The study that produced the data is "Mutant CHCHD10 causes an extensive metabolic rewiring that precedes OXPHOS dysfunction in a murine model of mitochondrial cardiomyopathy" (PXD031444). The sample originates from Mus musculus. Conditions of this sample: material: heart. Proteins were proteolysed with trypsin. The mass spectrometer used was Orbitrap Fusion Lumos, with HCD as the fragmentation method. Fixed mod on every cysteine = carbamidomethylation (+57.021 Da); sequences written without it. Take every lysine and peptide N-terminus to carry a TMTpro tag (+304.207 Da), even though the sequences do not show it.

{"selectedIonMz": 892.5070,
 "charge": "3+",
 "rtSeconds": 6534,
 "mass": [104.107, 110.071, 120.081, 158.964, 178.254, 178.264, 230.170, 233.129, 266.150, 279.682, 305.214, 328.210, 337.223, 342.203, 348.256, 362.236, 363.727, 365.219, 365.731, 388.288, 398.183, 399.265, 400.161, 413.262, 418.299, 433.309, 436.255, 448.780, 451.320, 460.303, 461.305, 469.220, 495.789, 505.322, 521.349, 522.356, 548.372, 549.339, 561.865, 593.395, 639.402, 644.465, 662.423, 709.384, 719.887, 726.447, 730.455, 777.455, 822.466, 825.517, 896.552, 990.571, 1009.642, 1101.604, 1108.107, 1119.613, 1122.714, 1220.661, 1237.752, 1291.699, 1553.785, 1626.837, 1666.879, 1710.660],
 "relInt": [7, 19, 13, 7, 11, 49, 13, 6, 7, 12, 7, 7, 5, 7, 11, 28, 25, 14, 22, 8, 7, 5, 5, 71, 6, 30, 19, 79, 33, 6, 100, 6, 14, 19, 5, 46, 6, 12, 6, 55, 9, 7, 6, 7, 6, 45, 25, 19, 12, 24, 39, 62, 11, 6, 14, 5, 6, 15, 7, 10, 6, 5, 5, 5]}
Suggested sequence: GVPPAVALLDFATEPYHAAK
Match probability: 0.99
Matched intensity: 62%
Backbone bonds with an ion: 16 of 19
Protein: Chondroitin sulfate proteoglycan 4 (Cspg4, Q8VHY0)
Protein positions: 2155-2174
Taxon: Mus musculus
Stretches of unproven order: P3-A5, P15-Y16
Fragment annotation: H immonium = 110.071, F immonium = 120.081, int PPA = 266.150, tag ion = 305.214, int LLD = 342.203, b1 = 362.236, int VPPA = 365.219, y4^2 = 365.731, int PYH = 398.183, a2 = 433.309, int PPAVA = 436.255, y1 = 451.320, b2 = 461.305, int PYHA = 469.220, y6^2 = 495.789, y2 = 522.356, int PPAVAL = 549.339, y3 = 593.395, y10^2 = 719.887, b5 = 726.447, y4 = 730.455, b6 = 825.517, b7 = 896.552, y6 = 990.571, b8 = 1009.642, y7-H2O = 1101.604, y18^2 = 1108.107, y7 = 1119.613, b9 = 1122.714, y8 = 1220.661, b10 = 1237.752, y9 = 1291.699, y11 = 1553.785, y12 = 1666.879